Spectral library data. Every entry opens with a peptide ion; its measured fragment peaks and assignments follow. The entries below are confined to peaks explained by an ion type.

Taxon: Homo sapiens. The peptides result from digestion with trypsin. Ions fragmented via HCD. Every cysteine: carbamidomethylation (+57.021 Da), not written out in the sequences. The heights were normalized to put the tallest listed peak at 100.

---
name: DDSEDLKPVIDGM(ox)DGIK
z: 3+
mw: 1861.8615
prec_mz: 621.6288
productMz: [129.103,130.087,147.113,203.067,231.062,242.187,260.197,300.083,310.213,314.099,317.219,318.094,332.109,425.240,429.125,432.247,438.310,445.195,447.137,530.773,544.153,562.165,572.307,594.820,636.303,651.365,657.237,675.246,687.332,708.875,751.329,773.395,784.914,800.417,816.912,864.414,963.477,981.455,996.539,1042.523,1060.537]
y: [100,11,22,58,74,15,15,17,5,8,25,16,46,6,11,7,7,16,6,18,11,10,16,23,37,8,10,11,30,19,77,12,11,14,33,31,7,9,39,8,91]
annotation: ["y(1)-H2O","y(1)-NH3","y(1)","a(2)","b(2)","y(2)-H2O","y(2)","b(3)-H2O","internal-PVI","internal-DSE-H2O","y(3)","b(3)","internal-DSE","internal-PVID","b(4)-H2O","y(4)","internal-LKPV","internal-SEDL","b(4)","y(10)++","b(5)-H2O","b(5)","y(6)-CH4SO","y(11)++","y(6)","y(12)++","b(6)-H2O","b(6)","y(7)-CH4SO","y(13)++","y(7)","y(14)++","y(15)-CH4SO++","y(8)-CH4SO","y(15)++","y(8)","y(9)","b(9)-H2O","y(10)-CH4SO","y(10)-H2O","y(10)"]
Probability: 99%

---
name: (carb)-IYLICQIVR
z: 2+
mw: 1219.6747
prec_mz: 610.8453
productMz: [129.102,136.076,157.097,157.108,158.092,175.119,185.165,199.180,213.160,227.176,242.151,249.160,274.122,274.187,277.155,289.096,320.160,338.183,387.205,387.271,390.239,402.180,433.244,498.305,501.250,515.262,515.329,546.329,658.332,675.360,771.417,788.444,834.416,884.501,901.528,947.501,1046.572,1064.591]
y: [64,96,38,2,7,51,8,7,7,2,2,27,6,8,18,14,68,2,2,7,3,19,20,3,5,10,13,13,7,97,4,100,4,2,64,16,2,60]
annotation: ["a(1)","imm Y","b(1)","y(1)-H2O","y(1)-NH3","y(1)","internal-IV-CO","internal-LI-CO","internal-IV","internal-LI","internal-QI","internal-YL-CO","internal-IC","y(2)","internal-YL","internal-CQ","b(2)","y(5)++","internal-LIC","y(3)","internal-YLI","internal-ICQ","b(3)","y(4)-NH3","internal-CQIV","internal-LICQ","y(4)","b(4)","y(5)-NH3","y(5)","y(6)-NH3","y(6)","b(6)","y(7)-NH3","y(7)","b(7)","b(8)","y(8)"]
Probability: 99%

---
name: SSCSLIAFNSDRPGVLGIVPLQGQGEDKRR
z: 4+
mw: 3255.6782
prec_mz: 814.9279
productMz: [101.071,102.055,112.088,120.081,133.043,147.076,157.061,173.128,175.071,175.119,183.149,197.128,201.123,211.144,220.075,230.059,230.161,248.070,287.674,317.091,335.103,343.143,361.153,404.122,422.134,459.314,507.222,517.206,535.215,633.833,642.344,691.875,692.400,759.754,776.927,797.768,833.470,846.788,870.467,908.164,928.463,945.863,960.045,974.873,1029.572,1265.675,1266.662,1283.682]
y: [10,8,6,28,46,11,10,8,17,48,10,5,11,7,5,6,42,14,6,20,7,15,14,12,5,15,6,12,9,11,35,7,24,5,9,15,6,41,100,65,8,21,19,25,7,6,18,13]
annotation: ["imm Q","imm E","imm R-NH3","imm F","imm C(cam)","a(2)","b(2)-H2O","internal-SL-CO","b(2)","y(1)","internal-PL-CO","internal-VP","internal-SL","internal-PL","internal-SC-CO","internal-SC-H2O","y(3)++","internal-SC","y(4)++","b(3)-H2O","b(3)","internal-CSL-H2O","internal-CSL","b(4)-H2O","b(4)","y(3)","a(5)","b(5)-H2O","b(5)","y(11)-NH3++","y(11)++","y(12)++","y(19)+++","y(21)+++","y(14)++","y(22)+++","y(15)++","y(23)+++","y(24)+++","y(25)+++","y(8)-NH3","y(26)+++","y(18)++","y(27)+++","y(19)-NH3++","y(11)-H2O","y(11)-NH3","y(11)"]
Probability: 99%

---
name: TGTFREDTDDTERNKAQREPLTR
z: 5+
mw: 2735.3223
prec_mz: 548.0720
productMz: [102.056,112.088,120.082,131.082,141.066,158.093,159.077,175.120,276.169,456.932,457.271,485.779,486.306,533.631,549.824,571.974,598.338,606.841,610.314,610.646,615.348,643.993,674.320,676.386,682.341,725.357]
y: [16,13,29,42,8,9,45,46,4,10,13,7,40,100,11,70,7,9,8,11,15,41,8,6,10,15]
annotation: ["imm E","imm R-NH3","imm F","a(2)","b(2)-H2O","y(1)-NH3","b(2)","y(1)","y(2)","y(11)+++","y(11)+++ iso1","y(8)++","y(4)","y(13)+++","y(9)++","y(14)+++","y(10)-NH3++","y(10)++","y(15)+++","y(15)+++ iso1","y(5)","y(16)+++","b(6)-H2O","y(11)-NH3++","y(17)+++","y(18)+++"]
Probability: 99%